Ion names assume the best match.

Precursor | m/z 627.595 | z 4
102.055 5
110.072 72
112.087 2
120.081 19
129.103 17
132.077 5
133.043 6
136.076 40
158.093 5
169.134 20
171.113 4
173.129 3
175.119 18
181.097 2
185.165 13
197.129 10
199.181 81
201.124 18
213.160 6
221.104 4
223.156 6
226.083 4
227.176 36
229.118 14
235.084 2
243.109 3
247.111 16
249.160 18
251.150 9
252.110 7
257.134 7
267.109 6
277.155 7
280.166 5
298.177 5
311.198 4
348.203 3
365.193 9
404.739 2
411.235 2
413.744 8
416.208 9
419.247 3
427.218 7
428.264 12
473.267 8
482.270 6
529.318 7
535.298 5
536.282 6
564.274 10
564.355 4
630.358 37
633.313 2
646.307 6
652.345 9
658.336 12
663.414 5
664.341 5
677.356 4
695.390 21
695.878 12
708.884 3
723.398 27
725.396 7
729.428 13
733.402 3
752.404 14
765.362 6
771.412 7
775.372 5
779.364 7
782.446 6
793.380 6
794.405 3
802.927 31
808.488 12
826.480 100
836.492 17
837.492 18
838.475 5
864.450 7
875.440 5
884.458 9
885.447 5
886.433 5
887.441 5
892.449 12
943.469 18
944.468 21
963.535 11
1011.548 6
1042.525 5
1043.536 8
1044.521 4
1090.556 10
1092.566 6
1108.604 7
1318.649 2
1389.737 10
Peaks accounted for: 102.055 [imm(E)]; 110.072 [imm(H)]; 112.087 [imm(R-NH3)]; 158.093 [y1-NH3]; 175.119 [y1]; 199.181 [a2]; 227.176 [b2]; 280.166 [int PTV-H2O]; 298.177 [int PTV]; 348.203 [int HLP]; 365.193 [int LNH]; 404.739 [y8-H2O++]; 411.235 [y4-NH3]; 413.744 [y8++]; 427.218 [int PTVE]; 428.264 [y4]; 473.267 [y9-H2O++]; 482.270 [y9++]; 529.318 [y5]; 630.358 [y6]; 695.390 [y13++]; 729.428 [y7]; 826.480 [y8]; 963.535 [y9]; 1092.566 [y10]; 1389.737 [y13]
Best candidate: LLVEEGLNHLPTVEHPVTTPVGR
Assignment confidence: fairly confident
Competing matches: none in contention
Modified residues: none
Elemental formula: C112H183N31O34
Calculated monoisotopic mass: 2506.3544 Da
Bonds covered: 10 of 22
Protein match: uracil phosphoribosyltransferase (NCU01446, V5ILW3)
Location: 73-95
Organism: Neurospora crassa
Neutral mass: 2506.351 Da

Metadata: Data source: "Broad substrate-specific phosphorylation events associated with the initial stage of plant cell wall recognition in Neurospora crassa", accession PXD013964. The specimen is from Neurospora crassa. Digestion: trypsin. Acquisition was done on Q Exactive.